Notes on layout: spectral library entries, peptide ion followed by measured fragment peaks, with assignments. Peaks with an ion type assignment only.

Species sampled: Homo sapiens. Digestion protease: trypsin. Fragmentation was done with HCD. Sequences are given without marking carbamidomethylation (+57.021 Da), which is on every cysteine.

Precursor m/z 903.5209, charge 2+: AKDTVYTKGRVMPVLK
129.102 | 0.371 (y1-H2O); 130.086 | 0.067 (y1-NH3); 147.113 | 0.150 (y1); 197.129 | 0.090 (internal-PV); 200.139 | 0.131 (b2); 260.197 | 0.303 (y2)
298.139 | 0.082 (b3-NH3); 310.211 | 0.058 (internal-PVL); 315.167 | 0.188 (b3); 398.204 | 0.055 (b4-H2O); 416.214 | 0.123 (b4); 456.318 | 0.676 (y4)
487.288 | 0.133 (a5); 497.272 | 0.117 (b5-H2O); 515.283 | 0.230 (b5); 587.360 | 0.115 (y5); 650.350 | 0.065 (a6); 660.341 | 0.060 (b6-H2O)
675.864 | 0.176 (b12^2); 678.347 | 0.138 (b6); 695.916 | 0.062 (y12^2); 724.390 | 0.170 (b13^2); 746.440 | 0.450 (y13^2); 761.383 | 0.055 (b7-H2O)
773.924 | 0.597 (b14^2); 779.394 | 0.098 (b7); 794.949 | 0.052 (y14-H2O^2); 795.441 | 0.060 (y14-NH3^2); 803.952 | 0.377 (y14^2); 830.466 | 0.835 (b15^2)
867.999 | 0.103 (y15^2); 894.515 | 0.381 (prec-H2O^2); 895.012 | 0.521 (prec-NH3^2); 899.550 | 0.410 (y8); 907.485 | 0.117 (b8); 1027.646 | 0.261 (y9)
1120.605 | 0.062 (b10); 1128.693 | 0.531 (y10); 1219.681 | 0.110 (b11); 1274.731 | 0.067 (y11-NH3); 1291.757 | 1.000 (y11); 1322.735 | 0.102 (a12)
1350.722 | 0.700 (b12); 1390.828 | 0.209 (y12); 1491.876 | 0.129 (y13); 1518.839 | 0.065 (a14); 1546.839 | 0.184 (b14); 1606.902 | 0.144 (y14)
1659.932 | 0.098 (b15)
Probability: 99%

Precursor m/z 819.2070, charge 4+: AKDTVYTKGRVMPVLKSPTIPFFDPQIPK
226.119 | 0.099 (internal-PQ); 226.155 | 0.056 (y2-H2O); 244.166 | 0.390 (y2); 245.129 | 0.104 (internal-PF); 315.166 | 0.081 (b3); 339.203 | 0.113 (internal-PQI)
357.250 | 0.035 (y3); 507.225 | 0.221 (internal-PFFD); 515.283 | 0.075 (b5); 544.793 | 0.374 (y9^2); 582.362 | 0.541 (y5); 675.863 | 0.089 (b12^2)
685.726 | 0.060 (y18^3); 691.730 | 0.043 (b19^3); 697.391 | 0.064 (y6); 700.393 | 0.037 (y12^2); 729.418 | 0.124 (b20^3); 732.334 | 0.081 (internal-PFFDPQ)
773.927 | 0.078 (b14^2); 830.466 | 0.153 (b15^2); 844.457 | 0.189 (y7); 894.514 | 0.132 (b16^2); 898.156 | 0.099 (b24^3); 920.527 | 0.052 (y24^3)
929.029 | 0.040 (b17-H2O^2); 938.029 | 0.124 (b17^2); 974.498 | 0.128 (y8-NH3); 991.527 | 0.131 (y8); 1025.571 | 0.046 (y27^3); 1037.086 | 0.041 (b19^2)
1084.620 | 0.063 (b20-H2O^2); 1088.579 | 1.000 (y9); 1093.627 | 0.257 (b20^2); 1201.665 | 0.043 (y10); 1346.742 | 0.050 (b24^2); 1350.724 | 0.077 (b12)
1399.766 | 0.084 (y12); 1486.806 | 0.042 (y13); 1659.937 | 0.042 (b15)
Probability: 99%